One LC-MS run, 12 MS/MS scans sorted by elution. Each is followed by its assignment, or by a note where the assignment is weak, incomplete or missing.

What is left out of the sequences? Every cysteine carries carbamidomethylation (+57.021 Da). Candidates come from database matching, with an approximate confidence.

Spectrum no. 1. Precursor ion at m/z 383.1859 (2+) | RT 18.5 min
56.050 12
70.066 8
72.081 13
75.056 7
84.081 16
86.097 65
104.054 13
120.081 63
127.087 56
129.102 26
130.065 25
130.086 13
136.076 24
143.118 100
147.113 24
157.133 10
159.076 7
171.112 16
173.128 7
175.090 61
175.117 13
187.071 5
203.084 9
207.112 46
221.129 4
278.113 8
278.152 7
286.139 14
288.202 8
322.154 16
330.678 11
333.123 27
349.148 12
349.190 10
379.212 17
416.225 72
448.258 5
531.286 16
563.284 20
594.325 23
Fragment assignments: Imm-V = 72.08, Imm-K-NH3 = 84.08, Imm-M = 104.05, y(1)-H2O+ = 129.10, y(1)-NH3+ = 130.09, y(1)+ = 147.11, a(2)+ = 175.09, b(2)+ = 203.08, y(2)+ = 278.15, y(3)+ = 349.19, y(4)+ = 448.26, y(5)+ = 563.28
Sequence: AMDVAMK - very strong, 99%
Precursor error: +1.5 ppm
Source protein: Charged multivesicular body protein 1b (PSYICH_LOCUS8779, A0A9P0CTG3)
Organism: Psylliodes chrysocephalus
Neutral mass: 764.357 Da

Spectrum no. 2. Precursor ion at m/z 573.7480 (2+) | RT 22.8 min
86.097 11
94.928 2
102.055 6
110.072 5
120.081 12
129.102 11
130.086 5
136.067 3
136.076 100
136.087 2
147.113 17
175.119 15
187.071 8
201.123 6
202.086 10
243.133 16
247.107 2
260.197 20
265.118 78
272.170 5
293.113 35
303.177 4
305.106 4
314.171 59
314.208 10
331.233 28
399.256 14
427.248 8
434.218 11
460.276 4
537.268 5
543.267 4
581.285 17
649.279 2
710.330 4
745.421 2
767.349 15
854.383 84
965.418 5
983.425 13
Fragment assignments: Imm-E = 102.06, Imm-F = 120.08, Imm-Y = 136.08, y(1)+ = 175.12, internal GE = 187.07, a(2)+ = 265.12, b(2)+ = 293.11, y(2)+ = 303.18, y(3)+ = 434.22, y(4)+ = 581.29, y(5)+ = 710.33, y(6)+ = 767.35, y(7)+ = 854.38, y(8)-H2O+ = 965.42, y(8)+ = 983.43
Sequence: YESGEFMQR - very strong, 99%
Precursor error: +0.3 ppm
Source protein: Single-stranded DNA-binding protein, mitochondrial (PSYICH_LOCUS11208, A0A9P0CZ84)
Organism: Psylliodes chrysocephalus
Neutral mass: 1145.481 Da

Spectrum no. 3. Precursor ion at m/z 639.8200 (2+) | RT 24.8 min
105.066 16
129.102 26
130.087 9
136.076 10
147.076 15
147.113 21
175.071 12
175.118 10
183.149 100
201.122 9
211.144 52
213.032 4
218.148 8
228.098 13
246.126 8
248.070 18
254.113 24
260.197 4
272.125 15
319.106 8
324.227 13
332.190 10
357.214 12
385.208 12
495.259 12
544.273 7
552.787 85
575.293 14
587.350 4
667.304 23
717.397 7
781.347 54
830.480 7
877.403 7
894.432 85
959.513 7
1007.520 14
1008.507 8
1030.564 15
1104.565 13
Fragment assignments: y(1)-H2O+ = 129.10, y(1)-NH3+ = 130.09, Imm-Y = 136.08, a(2)+ = 147.08, y(1)+ = 147.11, b(2)+ = 175.07, internal PI-CO = 183.15, y(2)-NH3+ = 201.12, internal PI = 211.14, y(2)+ = 218.15, b(3)-H2O+ = 254.11, b(3)+ = 272.13, internal PIL = 324.23, y(3)+ = 332.19, a(4)+ = 357.21, b(4)+ = 385.21, y(4)+ = 495.26, y(10)-NH3++ = 544.27, y(10)++ = 552.79, y(6)+ = 667.30, y(7)+ = 781.35, y(8)-NH3+ = 877.40, y(8)+ = 894.43, y(9)+ = 1007.52, y(10)+ = 1104.57
Sequence: SSPILNGDYNAK - very strong, 99%
Precursor error: +0.2 ppm
Source protein: Apolipophorin (PSYICH_LOCUS3168, A0A9P0CET2)
Organism: Psylliodes chrysocephalus
Neutral mass: 1277.625 Da

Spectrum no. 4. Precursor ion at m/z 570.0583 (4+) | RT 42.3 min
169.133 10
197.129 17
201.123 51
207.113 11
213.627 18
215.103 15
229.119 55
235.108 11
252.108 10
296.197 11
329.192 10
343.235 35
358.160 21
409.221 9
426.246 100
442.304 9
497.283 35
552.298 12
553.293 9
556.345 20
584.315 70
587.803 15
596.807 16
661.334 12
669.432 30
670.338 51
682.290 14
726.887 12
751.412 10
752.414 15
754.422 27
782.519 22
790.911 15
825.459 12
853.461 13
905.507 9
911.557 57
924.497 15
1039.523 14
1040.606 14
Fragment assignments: internal PV-CO = 169.13, internal PV = 197.13, internal LS = 201.12, internal SF-CO = 207.11, y(4)++ = 213.63, internal SF = 235.11, b(2)+ = 252.11, internal PVV = 296.20, y(3)+ = 329.19, y(4)-NH3+ = 409.22, y(4)+ = 426.25, y(5)+ = 497.28, b(11)++ = 553.29, y(6)+ = 584.32, b(12)-H2O++ = 587.80, b(12)++ = 596.81, b(13)-H2O++ = 661.33, b(13)++ = 670.34, b(7)+ = 682.29, b(14)++ = 726.89, y(8)+ = 754.42, b(16)++ = 790.91, y(9)+ = 825.46
Sequence: HNSGTNAKPVVSFIAGLSAPPGR - very strong, 99%
Precursor error: +0.7 ppm
Source protein: Succinate--CoA ligase [ADP/GDP-forming] subunit alpha, mitochondrial (PSYICH_LOCUS4634, A0A9P0GB49)
Organism: Psylliodes chrysocephalus
Neutral mass: 2276.204 Da

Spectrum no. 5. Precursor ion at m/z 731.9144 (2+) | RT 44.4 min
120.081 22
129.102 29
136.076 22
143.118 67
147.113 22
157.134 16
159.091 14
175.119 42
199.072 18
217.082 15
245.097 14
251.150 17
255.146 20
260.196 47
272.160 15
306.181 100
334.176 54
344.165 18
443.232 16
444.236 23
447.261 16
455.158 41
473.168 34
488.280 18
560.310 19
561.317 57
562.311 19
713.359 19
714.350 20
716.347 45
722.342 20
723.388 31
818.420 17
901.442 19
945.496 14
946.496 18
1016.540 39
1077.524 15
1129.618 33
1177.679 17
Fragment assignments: y(1)+ = 175.12, prec-NH3++ = 723.39, y(11)+ = 1177.68
Sequence: REPLPPMPSIGLR - weak, 60%
Neutral mass: 1461.814 Da

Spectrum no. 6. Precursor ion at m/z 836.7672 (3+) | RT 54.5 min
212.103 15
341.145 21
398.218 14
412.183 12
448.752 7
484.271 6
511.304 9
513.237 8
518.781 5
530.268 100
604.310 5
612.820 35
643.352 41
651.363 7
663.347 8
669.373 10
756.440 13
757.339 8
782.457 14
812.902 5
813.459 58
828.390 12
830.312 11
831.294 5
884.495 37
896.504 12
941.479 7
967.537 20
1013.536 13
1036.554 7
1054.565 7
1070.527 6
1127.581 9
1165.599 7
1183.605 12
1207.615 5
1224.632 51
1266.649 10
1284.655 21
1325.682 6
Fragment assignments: internal PN = 212.10, internal PNE = 341.15, b(3)+ = 398.22, internal PNEA = 412.18, b(8)++ = 448.75, b(9)++ = 484.27, b(4)+ = 511.30, y(5)-NH3+ = 513.24, b(10)-H2O++ = 518.78, y(5)+ = 530.27, y(12)-NH3++ = 604.31, y(12)++ = 612.82, y(6)+ = 643.35, b(6)-H2O+ = 651.36, y(13)++ = 663.35, b(6)+ = 669.37, y(7)+ = 756.44, b(7)+ = 782.46, b(15)++ = 812.90, y(8)+ = 813.46, y(9)+ = 884.50, b(8)+ = 896.50, b(9)+ = 967.54, y(10)+ = 1013.54, b(10)-H2O+ = 1036.55, b(10)+ = 1054.57, y(11)+ = 1127.58, b(11)-H2O+ = 1165.60, b(11)+ = 1183.61, y(12)-NH3+ = 1207.62, y(12)+ = 1224.63, b(12)-H2O+ = 1266.65, b(12)+ = 1284.66, y(13)+ = 1325.68
Sequence: FIHLSALNASETPNEAGLLPNGSR - very strong, 99%
Precursor error: +1.2 ppm
Source protein: NADH dehydrogenase [ubiquinone] 1 alpha subcomplex subunit 9, mitochondrial (PSYICH_LOCUS11014, A0A9P0GI26)
Organism: Psylliodes chrysocephalus
Neutral mass: 2507.280 Da

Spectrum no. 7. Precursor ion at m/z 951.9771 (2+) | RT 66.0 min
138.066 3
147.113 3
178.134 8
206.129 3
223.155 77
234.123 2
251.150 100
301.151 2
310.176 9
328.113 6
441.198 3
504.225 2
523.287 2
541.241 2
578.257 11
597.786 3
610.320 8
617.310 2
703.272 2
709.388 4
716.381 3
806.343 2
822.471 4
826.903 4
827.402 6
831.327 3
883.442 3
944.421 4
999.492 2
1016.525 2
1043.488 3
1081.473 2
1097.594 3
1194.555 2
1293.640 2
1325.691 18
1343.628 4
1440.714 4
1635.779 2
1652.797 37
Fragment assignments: y(1)+ = 147.11, a(2)+ = 223.16, b(2)+ = 251.15, internal VSN = 301.15, y(2)+ = 310.18, internal PDD = 328.11, internal LPDD = 441.20, internal PMFQ = 504.23, y(4)+ = 523.29, b(9)++ = 541.24, b(5)+ = 578.26, b(10)++ = 597.79, y(5)+ = 610.32, internal PMFQL = 617.31, internal PDDPMF = 703.27, y(6)+ = 709.39, internal PMFQLV = 716.38, b(7)+ = 806.34, y(7)+ = 822.47, y(14)++ = 826.90, y(14)++ isotope = 827.40, y(15)++ = 883.44, b(9)+ = 1081.47, y(9)+ = 1097.59, b(10)+ = 1194.56, y(11)+ = 1325.69, y(12)+ = 1440.71, y(14)-NH3+ = 1635.78, y(14)+ = 1652.80
Sequence: HLPDDPMFQLVSNVYK - very strong, 99%
Precursor error: +2.7 ppm
Source protein: Citrate synthase (PSYICH_LOCUS8557, A0A9P0CYN4)
Organism: Psylliodes chrysocephalus
Neutral mass: 1901.940 Da

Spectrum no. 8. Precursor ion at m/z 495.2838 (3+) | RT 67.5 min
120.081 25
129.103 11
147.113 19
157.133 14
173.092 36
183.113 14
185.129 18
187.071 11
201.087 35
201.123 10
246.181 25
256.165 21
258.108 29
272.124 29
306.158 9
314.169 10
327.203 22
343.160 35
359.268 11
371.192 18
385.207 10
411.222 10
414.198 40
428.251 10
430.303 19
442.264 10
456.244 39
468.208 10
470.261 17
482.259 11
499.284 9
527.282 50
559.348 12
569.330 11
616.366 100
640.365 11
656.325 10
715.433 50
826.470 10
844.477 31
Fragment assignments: y(1)-H2O+ = 129.10, y(1)+ = 147.11, internal AI-CO = 157.13, a(2)+ = 173.09, internal AI = 185.13, internal GE = 187.07, b(2)+ = 201.09, y(2)+ = 246.18, internal AAI = 256.17, internal GEA = 258.11, b(3)+ = 272.12, internal AIE = 314.17, internal AAIA = 327.20, b(4)+ = 343.16, y(3)+ = 359.27, internal GEAL = 371.19, internal EAAI = 385.21, a(5)+ = 428.25, y(4)+ = 430.30, b(5)+ = 456.24, a(6)+ = 499.28, b(6)+ = 527.28, y(5)+ = 559.35, y(6)+ = 616.37, b(7)+ = 640.37, y(7)+ = 715.43, y(8)-H2O+ = 826.47, y(8)+ = 844.48
Sequence: AEAAIAIEVGEALVK - very strong, 99%
Precursor error: +0.1 ppm
Source protein: ATP synthase F(1) complex subunit delta, mitochondrial (PSYICH_LOCUS3320, A0A9P0CQA7)
Organism: Psylliodes chrysocephalus
Neutral mass: 1482.830 Da

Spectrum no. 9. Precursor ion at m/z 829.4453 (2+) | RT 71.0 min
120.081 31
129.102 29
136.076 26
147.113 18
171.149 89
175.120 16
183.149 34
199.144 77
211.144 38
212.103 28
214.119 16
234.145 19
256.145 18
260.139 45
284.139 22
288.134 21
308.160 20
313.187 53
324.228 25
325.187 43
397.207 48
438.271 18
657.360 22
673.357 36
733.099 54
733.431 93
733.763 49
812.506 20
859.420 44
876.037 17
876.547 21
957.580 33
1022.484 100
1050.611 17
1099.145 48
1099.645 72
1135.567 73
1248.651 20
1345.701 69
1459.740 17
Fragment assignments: Imm-F = 120.08, y(1)-H2O+ = 129.10, Imm-Y = 136.08, y(1)+ = 147.11, a(2)+ = 171.15, internal PL-CO = 183.15, b(2)+ = 199.14, internal PL = 211.14, internal NP = 212.10, internal VN = 214.12, y(2)+ = 234.15, b(3)+ = 313.19, internal PLL = 324.23, internal NPL = 325.19, y(3)+ = 397.21, internal NPLL = 438.27, y(5)+ = 657.36, y(11)++ = 673.36, y(7)+ = 859.42, y(8)+ = 1022.48, y(9)+ = 1135.57, y(10)+ = 1248.65, y(11)+ = 1345.70, y(12)+ = 1459.74
Sequence: VVNPLLYSDFIYSK - very strong, 99%
Precursor error: -0.2 ppm
Source protein: Cytochrome P450 (PSYICH_LOCUS2249, A0A9P0CIU2)
Organism: Psylliodes chrysocephalus
Neutral mass: 1656.876 Da

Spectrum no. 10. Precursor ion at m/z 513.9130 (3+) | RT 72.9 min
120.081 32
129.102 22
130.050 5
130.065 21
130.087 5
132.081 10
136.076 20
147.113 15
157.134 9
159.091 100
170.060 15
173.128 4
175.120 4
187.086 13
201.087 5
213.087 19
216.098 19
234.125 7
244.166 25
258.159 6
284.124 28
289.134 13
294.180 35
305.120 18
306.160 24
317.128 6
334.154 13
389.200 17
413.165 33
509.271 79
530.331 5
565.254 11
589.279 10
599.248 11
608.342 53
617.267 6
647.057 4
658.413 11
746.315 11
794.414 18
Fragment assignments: Imm-F = 120.08, y(1)-H2O+ = 129.10, y(1)-NH3+ = 130.09, y(1)+ = 147.11, Imm-W = 159.09, internal AE = 201.09, internal PD = 213.09, internal SQ = 216.10, internal PDA = 284.12, y(2)+ = 294.18, a(2)+ = 306.16, b(2)+ = 334.15, y(6)-NH3++ = 389.20, internal PDAE = 413.17, y(4)+ = 509.27, a(5)+ = 589.28, internal PDAEW = 599.25, y(5)+ = 608.34, b(5)+ = 617.27, b(6)+ = 746.32, y(6)+ = 794.41
Sequence: WFPDAEWVSQFK - very strong, 99%
Precursor error: -1.5 ppm
Source protein: Complex I-49kD (PSYICH_LOCUS192, A0A9P0CHT5)
Organism: Psylliodes chrysocephalus
Neutral mass: 1538.717 Da

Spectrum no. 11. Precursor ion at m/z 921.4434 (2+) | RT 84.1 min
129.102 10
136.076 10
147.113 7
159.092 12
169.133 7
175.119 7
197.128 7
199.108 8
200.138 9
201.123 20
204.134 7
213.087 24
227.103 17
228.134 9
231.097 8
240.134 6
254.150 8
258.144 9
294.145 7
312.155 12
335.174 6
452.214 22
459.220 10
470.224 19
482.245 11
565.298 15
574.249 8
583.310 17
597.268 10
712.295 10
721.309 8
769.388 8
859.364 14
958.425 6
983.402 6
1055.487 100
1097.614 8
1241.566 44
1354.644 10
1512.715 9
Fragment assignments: y(1)-H2O+ = 129.10, y(1)+ = 147.11, Imm-W = 159.09, internal PV-CO = 169.13, internal PV = 197.13, internal TV = 201.12, y(2)+ = 204.13, b(2)-H2O+ = 213.09, b(2)+ = 231.10, internal TVG-H2O = 240.13, internal TVG = 258.14, b(3)-H2O+ = 312.16, y(3)+ = 335.17, internal PVFD = 459.22, b(5)-H2O+ = 470.22, y(4)+ = 482.25, internal PVFDD = 574.25, b(6)-H2O+ = 583.31, y(5)+ = 597.27, y(6)+ = 712.30, b(7)-H2O+ = 769.39, y(7)+ = 859.36, y(8)+ = 958.43, y(9)+ = 1055.49, y(10)+ = 1241.57, y(11)+ = 1354.64, y(13)+ = 1512.72
Sequence: ETVGTLWPVFDDFMGK - very strong, 99%
Precursor error: +0.9 ppm
Source protein: TOG domain-containing protein (PSYICH_LOCUS787, A0A9P0G645)
Organism: Psylliodes chrysocephalus
Neutral mass: 1840.872 Da

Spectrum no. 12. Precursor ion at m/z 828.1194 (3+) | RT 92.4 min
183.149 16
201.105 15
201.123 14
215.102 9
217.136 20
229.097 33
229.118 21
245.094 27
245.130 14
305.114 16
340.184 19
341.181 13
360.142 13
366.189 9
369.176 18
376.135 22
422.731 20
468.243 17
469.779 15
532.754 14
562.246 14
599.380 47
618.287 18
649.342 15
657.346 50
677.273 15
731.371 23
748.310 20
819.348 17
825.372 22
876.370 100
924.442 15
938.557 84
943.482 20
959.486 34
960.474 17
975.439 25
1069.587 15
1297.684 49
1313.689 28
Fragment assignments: internal PEI = 340.18, internal PMM = 360.14, y(8)++ = 469.78, y(5)+ = 599.38, b(7)+ = 618.29, y(11)++ = 649.34, b(8)+ = 731.37, y(8)+ = 938.56, b(10)+ = 959.49, y(9)+ = 1069.59, y(11)+ = 1297.68
Sequence: IM[Oxidation]AAGSAIIDLLPMMPEIPEIIK - strong, 90%
Precursor error: +2.7 ppm
Source protein: Uncharacterized protein (PSYICH_LOCUS10994, A0A9P0D3R4)
Organism: Psylliodes chrysocephalus
Neutral mass: 2481.336 Da

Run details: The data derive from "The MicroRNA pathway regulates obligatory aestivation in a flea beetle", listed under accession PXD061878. The sample was taken from Psylliodes chrysocephalus. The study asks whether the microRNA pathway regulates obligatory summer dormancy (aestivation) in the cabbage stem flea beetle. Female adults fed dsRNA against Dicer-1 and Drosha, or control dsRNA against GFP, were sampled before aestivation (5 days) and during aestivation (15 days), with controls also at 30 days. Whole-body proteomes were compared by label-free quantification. Recorded for this sample: material: whole body, adult females (pool of 4). Enzymatic digestion was performed using trypsin. Instrument used: Q Exactive. Fragmentation used: HCD.